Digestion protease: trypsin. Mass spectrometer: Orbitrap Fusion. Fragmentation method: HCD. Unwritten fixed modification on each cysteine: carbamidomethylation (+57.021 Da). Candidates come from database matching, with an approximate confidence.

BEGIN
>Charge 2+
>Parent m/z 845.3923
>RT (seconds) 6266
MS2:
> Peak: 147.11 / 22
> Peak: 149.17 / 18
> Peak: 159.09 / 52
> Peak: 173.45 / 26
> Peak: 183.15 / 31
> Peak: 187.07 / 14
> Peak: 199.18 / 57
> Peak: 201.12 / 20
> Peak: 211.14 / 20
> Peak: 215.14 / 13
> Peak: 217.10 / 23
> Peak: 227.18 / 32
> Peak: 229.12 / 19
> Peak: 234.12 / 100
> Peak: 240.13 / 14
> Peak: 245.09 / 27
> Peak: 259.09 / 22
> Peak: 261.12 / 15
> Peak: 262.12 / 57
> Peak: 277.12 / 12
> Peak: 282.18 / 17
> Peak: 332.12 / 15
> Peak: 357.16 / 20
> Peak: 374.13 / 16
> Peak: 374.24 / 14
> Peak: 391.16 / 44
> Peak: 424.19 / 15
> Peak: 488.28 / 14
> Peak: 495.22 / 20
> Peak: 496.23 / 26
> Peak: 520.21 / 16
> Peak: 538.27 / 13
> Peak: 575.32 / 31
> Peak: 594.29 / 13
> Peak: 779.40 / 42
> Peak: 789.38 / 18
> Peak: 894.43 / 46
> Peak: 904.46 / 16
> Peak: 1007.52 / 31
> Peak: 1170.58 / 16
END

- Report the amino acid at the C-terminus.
  K = lysine.

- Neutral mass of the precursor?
  Result 1688.770 Da; calc: (m/z − 1.00728) × 2.

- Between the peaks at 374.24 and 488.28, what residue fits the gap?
  Spacing 114.04 -> asparagine (N), residue mass 114.04.

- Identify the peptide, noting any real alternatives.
  NFEEYLDGFSNNIK - 0.99

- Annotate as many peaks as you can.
  234.12 is a2; 262.12 is b2; 894.43 is y8; 391.16 is b3; 779.40 is y7; 1007.52 is y9; 575.32 is y5; 245.09 is b2-NH3; 259.09 is int EE; 147.11 is y1; 201.12 is int LD-CO; 229.12 is int LD; 374.13 is b3-NH3; 520.21 is b4; 1170.58 is y10; 374.24 is y3; 488.28 is y4; 277.12 is int FE

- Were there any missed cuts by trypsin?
  The peptide contains none.

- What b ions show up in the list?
  b2, b3 and b4.